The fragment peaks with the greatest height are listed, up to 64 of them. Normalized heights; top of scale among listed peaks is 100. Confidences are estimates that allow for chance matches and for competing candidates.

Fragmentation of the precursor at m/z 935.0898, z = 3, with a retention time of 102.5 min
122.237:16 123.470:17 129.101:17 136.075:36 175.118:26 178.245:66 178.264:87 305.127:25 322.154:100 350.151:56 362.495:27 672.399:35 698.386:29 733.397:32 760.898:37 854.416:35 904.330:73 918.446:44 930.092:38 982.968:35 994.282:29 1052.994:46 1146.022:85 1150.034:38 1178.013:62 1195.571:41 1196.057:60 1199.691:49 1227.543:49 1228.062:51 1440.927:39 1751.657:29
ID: WYVGEGM(ox)EEGEFTEAREDLAALER (probable)
Chemical formula: C121H179N31O44S
Monoisotopic mass: 2802.2443 Da
Error: +1.2 ppm
Explained intensity: 40%
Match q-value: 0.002
Measured neutral mass: 2802.248 Da
Cleavage: one end was not made by the enzyme
Order not fixed by the main ion series: W1-Y2, G4-M7, E9-E11, F12-D18, L19-E23
What each peak is: 136.075 = Y immonium; 175.118 = y1; 322.154 = a2; 350.151 = b2; 672.399 = y6; 760.898 = y13^2; 918.446 = y16^2; 982.968 = y17^2; 1146.022 = y21-CH4SO^2; 1178.013 = y21^2; 1227.543 = y22^2

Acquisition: Experimental condition: organism: Saccharomyces cerevisiae. Enzyme: trypsin. The data were collected using HCD fragmentation.